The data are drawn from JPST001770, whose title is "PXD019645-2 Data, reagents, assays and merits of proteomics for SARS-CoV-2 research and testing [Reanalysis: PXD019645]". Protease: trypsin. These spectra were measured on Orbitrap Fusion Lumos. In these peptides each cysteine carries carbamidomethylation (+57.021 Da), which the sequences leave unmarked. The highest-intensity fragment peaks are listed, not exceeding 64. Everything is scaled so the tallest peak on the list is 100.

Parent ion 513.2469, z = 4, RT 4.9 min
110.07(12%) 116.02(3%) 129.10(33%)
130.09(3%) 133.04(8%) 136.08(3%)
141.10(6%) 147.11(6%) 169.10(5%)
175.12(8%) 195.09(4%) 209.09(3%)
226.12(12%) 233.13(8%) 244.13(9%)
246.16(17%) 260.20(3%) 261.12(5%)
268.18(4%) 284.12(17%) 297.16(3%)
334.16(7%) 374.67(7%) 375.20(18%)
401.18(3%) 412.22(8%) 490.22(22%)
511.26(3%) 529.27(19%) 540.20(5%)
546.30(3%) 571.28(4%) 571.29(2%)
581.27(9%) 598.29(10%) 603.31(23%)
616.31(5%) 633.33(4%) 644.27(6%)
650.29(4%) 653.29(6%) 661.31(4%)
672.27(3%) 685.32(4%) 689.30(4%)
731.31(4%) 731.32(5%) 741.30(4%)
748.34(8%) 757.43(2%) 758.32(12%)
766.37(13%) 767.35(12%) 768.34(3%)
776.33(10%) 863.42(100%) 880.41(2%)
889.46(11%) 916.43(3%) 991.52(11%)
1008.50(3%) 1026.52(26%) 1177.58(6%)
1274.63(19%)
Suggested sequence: KREDCSPADKPYIDEAR, confident, 99%
PTMs: only the fixed ones | Elemental formula: C85H136N26O31S | Calculated mass: 2048.9586 Da | Intensity explained: 62% | Cleavages seen: 12 of 16 | Order not fixed by the main ion series: K1-D4, A8-D9
Annotation: 133.04 [imm. C(cam)], 136.08 [imm. Y], 141.10 [internal PA-CO], 169.10 [internal PA], 175.12 [y1], 233.13 [internal PY-CO], 244.13 [internal DK], 246.16 [y2], 261.12 [internal PY], 268.18 [b2-NH3], 284.12 [internal PAD], 375.20 [y3], 401.18 [internal RED], 412.22 [internal PADK], 490.22 [y4], 511.26 [b4-H2O], 529.27 [b4], 603.31 [y5], 661.31 [a5], 672.27 [b5-NH3], 689.30 [b5], 748.34 [a6], 758.32 [b6-H2O], 766.37 [y6], 776.33 [b6], 863.42 [y7], 991.52 [y8], 1177.58 [y10], 1274.63 [y11]